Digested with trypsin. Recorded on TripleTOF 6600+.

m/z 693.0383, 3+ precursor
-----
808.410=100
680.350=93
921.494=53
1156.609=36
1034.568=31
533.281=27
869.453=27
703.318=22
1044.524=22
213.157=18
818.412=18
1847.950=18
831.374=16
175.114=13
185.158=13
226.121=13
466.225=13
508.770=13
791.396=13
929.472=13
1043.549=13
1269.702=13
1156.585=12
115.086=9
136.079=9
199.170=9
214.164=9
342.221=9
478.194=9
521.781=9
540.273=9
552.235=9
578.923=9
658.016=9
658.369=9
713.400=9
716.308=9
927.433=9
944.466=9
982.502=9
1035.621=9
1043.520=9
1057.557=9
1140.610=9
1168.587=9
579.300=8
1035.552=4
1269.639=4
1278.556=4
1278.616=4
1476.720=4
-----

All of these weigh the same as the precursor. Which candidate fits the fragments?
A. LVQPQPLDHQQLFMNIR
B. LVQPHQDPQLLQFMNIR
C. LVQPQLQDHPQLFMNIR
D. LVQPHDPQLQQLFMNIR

B = LVQPHQDPQLLQFMNIR. Count of matched b and y ions: 6 for A, 11 for B, 6 for C and 6 for D.

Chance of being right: 0.99
Marked peaks: y6 = 808.410, y5 = 680.350, y7 = 921.494, b10 = 1156.609, y8 = 1034.568, y4 = 533.281, b2 = 213.157, b7 = 818.412, y6-17 = 791.396, b11 = 1269.702, y16^2 = 982.502, b9 = 1043.520